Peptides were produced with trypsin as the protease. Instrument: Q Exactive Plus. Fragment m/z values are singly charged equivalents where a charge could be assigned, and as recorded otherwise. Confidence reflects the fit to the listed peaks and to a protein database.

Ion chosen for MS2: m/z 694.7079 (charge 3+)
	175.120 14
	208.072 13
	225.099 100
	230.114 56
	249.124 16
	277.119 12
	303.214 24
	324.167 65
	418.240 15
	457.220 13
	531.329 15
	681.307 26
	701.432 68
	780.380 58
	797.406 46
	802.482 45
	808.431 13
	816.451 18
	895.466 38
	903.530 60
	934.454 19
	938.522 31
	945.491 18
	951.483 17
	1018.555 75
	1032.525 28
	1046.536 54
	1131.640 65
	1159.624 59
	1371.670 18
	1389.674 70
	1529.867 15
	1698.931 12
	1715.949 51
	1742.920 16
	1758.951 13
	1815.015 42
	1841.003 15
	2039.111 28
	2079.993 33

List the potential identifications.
{"SHVWGNVK(+43.01)LDTTGLIDRK": "good"}

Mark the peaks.
b2	225.099
y9	1018.555
y6	701.432
b3	324.167
y10	1131.640
y8	903.530
b7	780.380
y7	802.482
b6	681.307
y2	303.214
b8-NH3	934.454
b8	951.483
y4	531.329
y3	418.240
y16-NH3	1841.003
y15	1758.951
internal VWGN	457.220

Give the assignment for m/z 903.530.
The ion y8 gives the peak at m/z 903.530; it corresponds to the last 8 residues (TTGLIDRK), charge 1+.

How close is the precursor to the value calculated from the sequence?
Since the calculated m/z is 694.7079, the error works out to 0.0 ppm.

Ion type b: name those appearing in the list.
b2, b3, b6, b7 and b8.

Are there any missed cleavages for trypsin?
1, namely after R17.